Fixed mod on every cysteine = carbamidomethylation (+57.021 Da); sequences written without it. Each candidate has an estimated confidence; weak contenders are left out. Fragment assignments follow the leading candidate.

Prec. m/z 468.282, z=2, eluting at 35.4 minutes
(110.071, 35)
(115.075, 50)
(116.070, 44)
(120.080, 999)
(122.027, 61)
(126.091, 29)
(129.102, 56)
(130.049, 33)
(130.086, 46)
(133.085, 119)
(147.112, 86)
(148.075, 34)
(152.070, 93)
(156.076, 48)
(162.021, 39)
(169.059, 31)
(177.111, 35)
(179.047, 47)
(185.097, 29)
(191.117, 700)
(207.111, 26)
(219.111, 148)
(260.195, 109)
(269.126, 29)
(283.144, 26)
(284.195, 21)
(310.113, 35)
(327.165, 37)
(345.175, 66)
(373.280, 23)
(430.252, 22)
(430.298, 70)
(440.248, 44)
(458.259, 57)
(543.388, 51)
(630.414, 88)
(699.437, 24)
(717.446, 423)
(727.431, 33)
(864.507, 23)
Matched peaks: [(147.112, "y(1)"), (260.195, "y(2)"), (373.280, "y(3)"), (430.298, "y(4)"), (543.388, "y(5)"), (630.414, "y(6)"), (717.446, "y(7)"), (864.507, "y(8)"), (219.111, "b(2)"), (129.102, "y(1)-H2O"), (130.086, "y(1)-NH3"), (699.437, "y(7)-H2O"), (191.117, "a(2)"), (284.195, "internal LGL"), (345.175, "internal SSLG"), (120.080, "imm(F)")]
Hits:
1. AFSSLGLLK (secure, 99%)
Mods: none; Bond coverage: 8 of 8; Species: Homo sapiens; Residues the ladder does not order: none

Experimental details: The sample was prepared from Homo sapiens. The sample: material: urine; clinical group: healthy; extract: endogenous peptide fraction (ultrafiltrate); fraction: fraction 6; method: LC-MS/MS, Q Exactive. Spectra were acquired by HCD fragmentation.